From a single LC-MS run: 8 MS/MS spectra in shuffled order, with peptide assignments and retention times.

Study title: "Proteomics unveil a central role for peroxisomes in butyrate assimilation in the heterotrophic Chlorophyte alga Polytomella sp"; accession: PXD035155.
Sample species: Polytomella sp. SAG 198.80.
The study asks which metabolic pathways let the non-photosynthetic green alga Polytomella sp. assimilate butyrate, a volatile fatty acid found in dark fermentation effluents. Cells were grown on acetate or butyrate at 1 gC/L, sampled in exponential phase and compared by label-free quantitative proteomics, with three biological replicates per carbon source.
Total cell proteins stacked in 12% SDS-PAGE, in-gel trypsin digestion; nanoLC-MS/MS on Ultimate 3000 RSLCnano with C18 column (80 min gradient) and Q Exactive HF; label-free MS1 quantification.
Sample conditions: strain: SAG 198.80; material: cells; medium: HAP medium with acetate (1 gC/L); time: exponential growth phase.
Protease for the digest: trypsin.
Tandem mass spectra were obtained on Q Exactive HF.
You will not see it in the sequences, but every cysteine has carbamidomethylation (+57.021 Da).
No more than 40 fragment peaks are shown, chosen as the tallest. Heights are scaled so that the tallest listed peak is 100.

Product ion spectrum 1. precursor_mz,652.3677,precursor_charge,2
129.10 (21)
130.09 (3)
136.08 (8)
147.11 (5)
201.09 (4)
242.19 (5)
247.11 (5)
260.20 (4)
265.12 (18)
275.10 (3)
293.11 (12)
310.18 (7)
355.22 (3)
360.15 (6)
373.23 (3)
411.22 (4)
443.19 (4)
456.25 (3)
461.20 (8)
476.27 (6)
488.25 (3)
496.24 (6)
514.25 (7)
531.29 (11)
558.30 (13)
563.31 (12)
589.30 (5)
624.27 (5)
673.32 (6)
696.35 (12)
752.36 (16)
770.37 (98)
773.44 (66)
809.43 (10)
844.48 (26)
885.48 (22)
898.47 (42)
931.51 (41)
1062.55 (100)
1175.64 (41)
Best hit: KLMSAPLSSELK
Match confidence: 99%
Next best: none
Fragment annotation: 129.10 y1-H2O, 130.09 y1-NH3, 147.11 y1, 242.19 b2, 260.20 y2, 355.22 b3-H2O, 373.23 b3, 476.27 y4, 514.25 internal-PLSSE, 563.31 y5, 773.44 y7, 844.48 y8, 898.47 b9-NH3, 931.51 y9, 1062.55 y10, 1175.64 y11
Eluted at 19.3 min

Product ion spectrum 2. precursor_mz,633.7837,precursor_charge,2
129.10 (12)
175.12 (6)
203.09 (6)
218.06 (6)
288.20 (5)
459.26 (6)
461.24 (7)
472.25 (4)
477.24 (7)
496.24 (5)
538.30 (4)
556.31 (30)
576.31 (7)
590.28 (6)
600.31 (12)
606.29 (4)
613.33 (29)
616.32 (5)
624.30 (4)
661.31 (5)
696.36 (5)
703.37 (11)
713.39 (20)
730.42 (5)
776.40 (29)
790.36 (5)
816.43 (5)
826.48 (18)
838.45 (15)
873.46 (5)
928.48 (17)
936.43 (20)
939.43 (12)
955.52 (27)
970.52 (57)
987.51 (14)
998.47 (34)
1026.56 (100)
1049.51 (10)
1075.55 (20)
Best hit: GCLCYGPPGTGK
Match confidence: 99%
Next best: none
Fragment annotation: 129.10 y1-H2O, 218.06 b2, 459.26 y5, 538.30 y6-H2O, 556.31 y6, 613.33 y7, 776.40 y8, 936.43 y9, 1049.51 y10
Probable second peptide in the scan: LKAEIIQAPER, charge 2, m/z 634.37; its peaks: 175.12 y1, 472.25 y4, 600.31 y5, 713.39 y6, 826.48 y7, 955.52 y8, 1026.56 y9
Eluted at 14.3 min

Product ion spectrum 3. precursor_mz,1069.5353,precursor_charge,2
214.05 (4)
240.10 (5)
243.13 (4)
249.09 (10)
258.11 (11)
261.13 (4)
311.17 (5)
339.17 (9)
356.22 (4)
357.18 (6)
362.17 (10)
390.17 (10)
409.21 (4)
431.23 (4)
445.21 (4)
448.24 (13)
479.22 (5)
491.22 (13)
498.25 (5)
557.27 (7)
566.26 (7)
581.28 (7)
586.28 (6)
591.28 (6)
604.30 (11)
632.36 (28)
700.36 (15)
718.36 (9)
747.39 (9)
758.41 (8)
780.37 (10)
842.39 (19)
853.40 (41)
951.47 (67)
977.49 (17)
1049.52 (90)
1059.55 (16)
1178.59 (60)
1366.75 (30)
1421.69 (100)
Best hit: TM(ox)LELLNQLDGFDAISDVK
Match confidence: 99%
Next best: none
Fragment annotation: 249.09 b2, 356.22 internal-LEL, 357.18 internal-QLD, 362.17 b3, 390.17 internal-M(ox)LE, 448.24 y4, 491.22 b4, 586.28 b5-H2O, 604.30 b5, 632.36 y6, 747.39 y7, 951.47 y9, 1421.69 y13
Eluted at 57.1 min

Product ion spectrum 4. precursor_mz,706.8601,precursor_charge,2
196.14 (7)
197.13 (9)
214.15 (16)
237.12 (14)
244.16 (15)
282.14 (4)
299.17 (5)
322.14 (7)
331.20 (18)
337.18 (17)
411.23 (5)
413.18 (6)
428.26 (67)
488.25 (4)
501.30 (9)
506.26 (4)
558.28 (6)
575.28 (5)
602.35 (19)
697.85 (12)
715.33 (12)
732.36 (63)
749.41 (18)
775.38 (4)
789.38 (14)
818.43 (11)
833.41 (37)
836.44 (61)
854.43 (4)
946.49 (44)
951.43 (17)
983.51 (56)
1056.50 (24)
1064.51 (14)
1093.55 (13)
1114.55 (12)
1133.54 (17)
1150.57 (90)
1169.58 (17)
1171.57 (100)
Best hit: QIGMFSFTGLSPK
Match confidence: 99%
Next best: none
Fragment annotation: 214.15 a2, 244.16 y2, 282.14 b3-NH3, 299.17 b3, 331.20 y3, 413.18 b4-NH3, 501.30 y5, 602.35 y6, 697.85 p-H2O++, 749.41 y7, 818.43 y8-H2O, 836.44 y8, 951.43 b9-H2O, 983.51 y9, 1064.51 b10-H2O, 1114.55 y10, 1171.57 y11
Eluted at 47.1 min

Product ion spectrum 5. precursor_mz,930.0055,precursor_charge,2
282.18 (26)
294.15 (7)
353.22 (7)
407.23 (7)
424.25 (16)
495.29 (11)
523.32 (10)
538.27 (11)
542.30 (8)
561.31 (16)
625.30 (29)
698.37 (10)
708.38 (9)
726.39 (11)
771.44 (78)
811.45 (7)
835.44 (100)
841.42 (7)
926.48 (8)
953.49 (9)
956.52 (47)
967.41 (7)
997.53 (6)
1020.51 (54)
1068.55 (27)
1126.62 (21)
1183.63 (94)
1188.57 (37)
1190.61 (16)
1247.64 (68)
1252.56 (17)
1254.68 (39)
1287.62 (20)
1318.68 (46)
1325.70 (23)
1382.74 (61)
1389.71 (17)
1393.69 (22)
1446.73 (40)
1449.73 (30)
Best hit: VTVLGAAGGIGQPLSMLM(ox)K
Match confidence: 95%
Next best: none
Fragment annotation: 282.18 b3-H2O, 294.15 y2, 407.23 y3, 523.32 b6-H2O, 538.27 y4, 542.30 internal-PLSML, 561.31 y5-CH4SO, 625.30 y5, 771.44 y7-CH4SO, 835.44 y7, 956.52 y9-CH4SO, 1020.51 y9, 1126.62 y11-CH4SO, 1190.61 y11, 1247.64 y12, 1254.68 y13-CH4SO, 1318.68 y13, 1382.74 y15-CH4SO, 1389.71 y14, 1446.73 y15
Eluted at 47.4 min

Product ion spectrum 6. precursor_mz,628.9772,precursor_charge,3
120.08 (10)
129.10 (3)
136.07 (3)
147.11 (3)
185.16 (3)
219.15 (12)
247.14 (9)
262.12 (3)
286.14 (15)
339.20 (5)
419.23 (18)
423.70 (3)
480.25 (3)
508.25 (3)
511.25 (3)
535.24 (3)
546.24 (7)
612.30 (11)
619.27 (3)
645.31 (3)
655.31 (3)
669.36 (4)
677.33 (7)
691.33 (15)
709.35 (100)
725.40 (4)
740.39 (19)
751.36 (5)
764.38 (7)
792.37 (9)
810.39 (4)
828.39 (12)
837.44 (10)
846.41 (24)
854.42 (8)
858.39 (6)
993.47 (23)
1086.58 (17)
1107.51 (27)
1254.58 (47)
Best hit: GDLVFVFNFHPTNSYK
Match confidence: 99%
Next best: none
Fragment annotation: 120.08 imm F, 129.10 y1-H2O, 136.07 imm Y, 147.11 y1, 219.15 internal-VF-CO, 247.14 internal-VF, 262.12 internal-FN, 286.14 b3, 423.70 y7++, 508.25 internal-FVFN, 511.25 y4, 546.24 internal-FNFH, 612.30 y5, 677.33 y11++, 691.33 y6-H2O, 709.35 y6, 828.39 y7-H2O, 846.41 y7, 993.47 y8, 1107.51 y9, 1254.58 y10
Eluted at 46.1 min

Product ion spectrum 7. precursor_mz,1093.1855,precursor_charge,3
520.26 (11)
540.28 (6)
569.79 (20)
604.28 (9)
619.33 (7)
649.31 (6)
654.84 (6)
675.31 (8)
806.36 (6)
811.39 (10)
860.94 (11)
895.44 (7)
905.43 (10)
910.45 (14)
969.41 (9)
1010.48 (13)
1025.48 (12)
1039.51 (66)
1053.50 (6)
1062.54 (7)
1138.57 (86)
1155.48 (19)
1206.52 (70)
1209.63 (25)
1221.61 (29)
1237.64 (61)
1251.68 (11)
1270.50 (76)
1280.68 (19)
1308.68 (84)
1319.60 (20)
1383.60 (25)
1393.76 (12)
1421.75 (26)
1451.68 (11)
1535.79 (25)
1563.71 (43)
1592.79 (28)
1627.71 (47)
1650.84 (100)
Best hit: IAEERPDVEVVAINDPFIDGEYMAYM(ox)FK
Match confidence: 95%
Next best: none
Fragment annotation: 520.26 b9++, 540.28 y4-CH4SO, 569.79 b10++, 604.28 y4, 619.33 b11++, 654.84 b12++, 675.31 y5, 806.36 y6, 811.39 b7, 910.45 b8, 969.41 y7, 1039.51 b9, 1138.57 b10, 1155.48 y9, 1237.64 b11, 1270.50 y10, 1280.68 a12, 1308.68 b12, 1319.60 y11-CH4SO, 1383.60 y11, 1393.76 a13, 1421.75 b13, 1535.79 b14, 1563.71 y13-CH4SO, 1627.71 y13, 1650.84 b15
Eluted at 52.7 min

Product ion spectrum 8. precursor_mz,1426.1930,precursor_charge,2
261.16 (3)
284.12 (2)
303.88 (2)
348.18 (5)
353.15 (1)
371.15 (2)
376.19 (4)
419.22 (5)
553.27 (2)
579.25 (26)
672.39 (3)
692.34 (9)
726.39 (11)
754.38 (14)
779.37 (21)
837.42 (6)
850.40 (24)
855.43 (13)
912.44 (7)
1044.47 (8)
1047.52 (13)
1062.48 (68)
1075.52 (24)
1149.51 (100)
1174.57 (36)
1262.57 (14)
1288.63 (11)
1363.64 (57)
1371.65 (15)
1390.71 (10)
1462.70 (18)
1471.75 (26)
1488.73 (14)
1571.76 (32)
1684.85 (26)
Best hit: LFDLAGHTGYVNTVTISPDASLCASGGK
Match confidence: 99%
Next best: none
Fragment annotation: 261.16 b2, 284.12 internal-PDA, 348.18 y4, 353.15 internal-GHTG, 371.15 internal-SPDA, 376.19 b3, 419.22 y5, 579.25 y6, 692.34 y7, 726.39 a7, 754.38 b7, 779.37 y8, 837.42 b8-H2O, 850.40 y9, 855.43 b8, 912.44 b9, 1044.47 y11-H2O, 1047.52 a10, 1062.48 y11, 1075.52 b10, 1149.51 y12, 1174.57 b11, 1262.57 y13, 1288.63 b12, 1363.64 y14, 1371.65 b13-H2O, 1462.70 y15, 1488.73 b14, 1571.76 b15-H2O, 1684.85 b16-H2O
Eluted at 40.6 min